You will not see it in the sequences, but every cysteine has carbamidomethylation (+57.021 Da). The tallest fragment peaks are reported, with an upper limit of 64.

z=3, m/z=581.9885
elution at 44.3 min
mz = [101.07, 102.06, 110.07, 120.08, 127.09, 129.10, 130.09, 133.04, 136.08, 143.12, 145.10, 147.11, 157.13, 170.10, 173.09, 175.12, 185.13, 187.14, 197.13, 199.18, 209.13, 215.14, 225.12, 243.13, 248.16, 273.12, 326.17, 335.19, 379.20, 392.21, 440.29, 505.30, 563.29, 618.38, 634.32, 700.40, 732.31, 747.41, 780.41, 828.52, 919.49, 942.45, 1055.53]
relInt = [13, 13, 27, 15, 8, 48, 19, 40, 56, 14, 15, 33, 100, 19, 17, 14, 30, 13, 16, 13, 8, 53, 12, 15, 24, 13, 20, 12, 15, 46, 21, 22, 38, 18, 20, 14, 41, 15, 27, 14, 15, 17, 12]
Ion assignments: 101.07 Q immonium; 129.10 y1-18; 130.09 y1-17; 133.04 C(cam) immonium; 147.11 y1; 157.13 a2; 185.13 b2; 248.16 y2; 326.17 internal-DPL; 335.19 y3; 392.21 y4; 505.30 y5; 618.38 y6; 700.40 y13^2+; 780.41 y14^2+; 828.52 y8
Call: ALCATRQDPLLIGSTK - very high
Modified residues: only the fixed ones
Monoisotopic mass: 1742.9349 Da
Matched intensity: 47%
Precursor neutral mass: 1742.944 Da

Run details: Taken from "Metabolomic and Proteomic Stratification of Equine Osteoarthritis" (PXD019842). Sampled organism(s): Equus caballus. Sample details: material: synovial fluid; extract: ProteoMiner depleted. enzyme=trypsin. For these measurements the instrument was Q Exactive.